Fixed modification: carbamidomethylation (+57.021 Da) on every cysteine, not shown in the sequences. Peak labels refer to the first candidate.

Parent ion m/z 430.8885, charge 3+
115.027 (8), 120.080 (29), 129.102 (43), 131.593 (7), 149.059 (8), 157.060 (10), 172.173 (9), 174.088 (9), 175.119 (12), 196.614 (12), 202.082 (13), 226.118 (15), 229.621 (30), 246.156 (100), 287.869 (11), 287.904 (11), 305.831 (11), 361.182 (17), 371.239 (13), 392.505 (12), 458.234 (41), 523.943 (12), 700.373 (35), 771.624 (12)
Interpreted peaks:
| m/z | ion |
|---|---|
| 246.156 | y2 |
| 458.234 | y4 |
| 700.373 | y7 |
| 229.621 | y4 2+ |
| 120.080 | imm F |
| 361.182 | y3 |
| 371.239 | int. KGGK |
| 202.082 | b2 |
| 175.119 | y1 |
| 174.088 | a2 |
Rank 1: SNFNKGGKPDAR [almost certain]
Molecular formula: C54H87N19O18; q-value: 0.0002; Protein's organism: Flavobacterium johnsoniae; Order taken from the database: S1-N2, F3-K5, G6-K8

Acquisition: Sample source (organism): Flavobacterium johnsoniae UW101. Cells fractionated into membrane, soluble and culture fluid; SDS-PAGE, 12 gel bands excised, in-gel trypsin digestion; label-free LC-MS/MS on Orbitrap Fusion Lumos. Conditions of this sample: strain: UW101; extract: SDS-PAGE gel bands, trypsin digest. The digest was prepared with trypsin. Instrument = Orbitrap Fusion Lumos.